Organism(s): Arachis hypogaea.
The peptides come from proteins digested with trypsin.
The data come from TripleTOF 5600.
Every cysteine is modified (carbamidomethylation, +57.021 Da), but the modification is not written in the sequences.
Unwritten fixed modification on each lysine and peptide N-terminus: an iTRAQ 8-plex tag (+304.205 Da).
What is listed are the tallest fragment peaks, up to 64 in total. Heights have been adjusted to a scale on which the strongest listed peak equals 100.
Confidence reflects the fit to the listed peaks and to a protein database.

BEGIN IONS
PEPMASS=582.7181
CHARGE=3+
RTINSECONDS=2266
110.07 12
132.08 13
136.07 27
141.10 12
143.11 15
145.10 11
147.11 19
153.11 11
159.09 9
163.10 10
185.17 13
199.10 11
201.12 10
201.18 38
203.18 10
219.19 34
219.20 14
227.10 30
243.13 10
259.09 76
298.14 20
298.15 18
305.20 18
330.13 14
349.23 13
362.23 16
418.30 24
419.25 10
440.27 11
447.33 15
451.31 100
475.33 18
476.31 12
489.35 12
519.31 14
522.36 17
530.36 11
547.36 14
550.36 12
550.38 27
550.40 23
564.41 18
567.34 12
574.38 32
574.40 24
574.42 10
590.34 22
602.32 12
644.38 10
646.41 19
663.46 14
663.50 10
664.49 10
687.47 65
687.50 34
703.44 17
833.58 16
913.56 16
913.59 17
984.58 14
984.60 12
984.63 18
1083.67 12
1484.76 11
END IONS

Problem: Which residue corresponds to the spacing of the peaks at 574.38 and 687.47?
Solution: With a residue mass of 113.08, leucine or isoleucine (L/I) matches the gap of 113.09.

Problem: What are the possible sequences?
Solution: GLVLPEAVLVK
Estimated confidence: 99%

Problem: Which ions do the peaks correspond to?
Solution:
y1 451.31
b4 687.47
b3 574.38
y2 550.38
int PEA 298.14
b6 913.56
b1 362.23
y5 833.58
a2 447.33
y3 663.46
b7 984.60
b8 1083.67

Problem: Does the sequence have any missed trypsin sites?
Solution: The peptide contains none.

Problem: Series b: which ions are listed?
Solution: b1, b3, b4, b6, b7 and b8.

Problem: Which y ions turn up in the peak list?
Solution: y1, y2, y3 and y5.

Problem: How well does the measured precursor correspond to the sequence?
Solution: Theoretical m/z 582.7165; mass error +2.8 ppm.